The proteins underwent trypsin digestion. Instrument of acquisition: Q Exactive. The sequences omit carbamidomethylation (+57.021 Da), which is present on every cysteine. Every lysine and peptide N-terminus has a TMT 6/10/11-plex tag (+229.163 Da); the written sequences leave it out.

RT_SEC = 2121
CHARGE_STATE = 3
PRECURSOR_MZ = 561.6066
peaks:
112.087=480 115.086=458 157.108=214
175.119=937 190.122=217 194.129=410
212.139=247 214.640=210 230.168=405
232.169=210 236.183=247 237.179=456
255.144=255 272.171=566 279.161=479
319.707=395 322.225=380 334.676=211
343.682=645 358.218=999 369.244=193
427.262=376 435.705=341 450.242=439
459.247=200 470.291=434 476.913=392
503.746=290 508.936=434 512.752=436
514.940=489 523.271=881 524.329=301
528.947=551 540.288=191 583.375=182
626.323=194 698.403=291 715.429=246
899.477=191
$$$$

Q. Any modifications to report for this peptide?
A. Reportable modification: yes; phosphorylation on S5.

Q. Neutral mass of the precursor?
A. 1681.798 Da, from (m/z − 1.00728) × 3.

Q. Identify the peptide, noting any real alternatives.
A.
1) RTLDS(ph)DEERPR - secure

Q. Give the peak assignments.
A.
112.087: imm R-NH3
157.108: y1-H2O
175.119: y1
214.640: y3^2
230.168: intact tag
255.144: y2-NH3
272.171: y2
279.161: y4^2
334.676: y5-H2O^2
343.682: y5^2
358.218: b4^2
435.705: y7-H3PO4^2
450.242: b6-H3PO4^2
470.291: b2-NH3
528.947: precursor-H3PO4^3
540.288: y4-NH3
583.375: b3-NH3
698.403: b4-NH3
715.429: b4
899.477: b6-H3PO4

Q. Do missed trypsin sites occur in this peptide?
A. 1 left uncut: after R1.

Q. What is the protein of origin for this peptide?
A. HIRA-interacting protein 3 (HIRIP3, Q9BW71), residues 526 to 536.

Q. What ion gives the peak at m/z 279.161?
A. The peak at m/z 279.161 is y4^2: the last 4 residues (ERPR), charge 2+.

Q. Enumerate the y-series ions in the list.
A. y1, y2, y3, y4 and y5.